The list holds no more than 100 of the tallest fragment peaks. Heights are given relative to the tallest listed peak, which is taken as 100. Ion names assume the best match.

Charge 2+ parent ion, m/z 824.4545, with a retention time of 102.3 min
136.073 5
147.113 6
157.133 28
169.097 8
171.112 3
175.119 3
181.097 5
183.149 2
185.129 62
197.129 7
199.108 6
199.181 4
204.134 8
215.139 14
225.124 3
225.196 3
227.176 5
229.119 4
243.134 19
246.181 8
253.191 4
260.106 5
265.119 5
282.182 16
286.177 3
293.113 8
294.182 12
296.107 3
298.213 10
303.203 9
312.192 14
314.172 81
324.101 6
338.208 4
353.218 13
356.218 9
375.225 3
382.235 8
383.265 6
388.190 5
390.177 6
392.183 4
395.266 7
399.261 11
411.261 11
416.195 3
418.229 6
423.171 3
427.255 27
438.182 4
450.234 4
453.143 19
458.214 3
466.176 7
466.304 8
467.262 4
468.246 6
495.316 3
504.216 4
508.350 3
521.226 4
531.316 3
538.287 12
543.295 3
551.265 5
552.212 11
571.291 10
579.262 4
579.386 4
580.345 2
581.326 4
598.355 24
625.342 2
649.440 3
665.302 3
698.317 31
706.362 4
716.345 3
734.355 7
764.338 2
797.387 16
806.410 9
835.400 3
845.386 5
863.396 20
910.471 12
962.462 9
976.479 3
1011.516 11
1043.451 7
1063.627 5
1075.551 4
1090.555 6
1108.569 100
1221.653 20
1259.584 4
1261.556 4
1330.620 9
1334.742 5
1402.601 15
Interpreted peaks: 147.113 = y1; 246.181 = y2; 375.225 = y3; 538.287 = y4; 698.317 = y5; 797.387 = y6; 910.471 = y7; 1011.516 = y8; 1108.569 = y9; 1221.653 = y10; 1334.742 = y11; 185.129 = b2; 314.172 = b3; 427.255 = b4; 1090.555 = y9-H2O; 157.133 = a2; 286.177 = a3; 399.261 = a4; 171.112 = int(PT-CO); 181.097 = int(PT-H2O); 197.129 = int(TL-H2O); 199.108 = int(PT); 199.181 = int(IL-CO); 215.139 = int(TL); 225.124 = int(LE-H2O); 227.176 = int(IL); 229.119 = int(EV); 243.134 = int(LE); 260.106 = int(VC(+57.02)); 265.119 = int(YE-CO); 293.113 = int(YE); 294.182 = int(LPT-H2O); 296.107 = int(C(+57.02)Y-CO); 312.192 = int(LPT); 324.101 = int(C(+57.02)Y); 338.208 = int(LEI-H2O); 356.218 = int(LEI); 392.183 = int(YEV); 411.261 = int(PTLV); 423.171 = int(VC(+57.02)Y); 453.143 = int(C(+57.02)YE); 552.212 = int(VC(+57.02)YE); 571.291 = int(PTLVC(+57.02)); 734.355 = int(PTLVC(+57.02)Y)
Match: ALEILPTLVC(+57.02)YEVK, probability 0.99
Chemical formula: C76H126N16O22S; Share of listed intensity explained: 65%; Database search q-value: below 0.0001; Protein: T-complex protein 1 subunit theta (g.20738, A0A1B6FCW8); Precursor neutral mass: 1646.894 Da

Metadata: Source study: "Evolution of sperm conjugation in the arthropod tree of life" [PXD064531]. Sample conditions: organism: Cuerna striata; material: spermatostyles (pooled from several males); extract: SDS-PAGE gel slice, in-gel tryptic digest; fraction: gel slice 2. Digestion was done with trypsin. Tandem mass spectra were obtained on Orbitrap Fusion Lumos.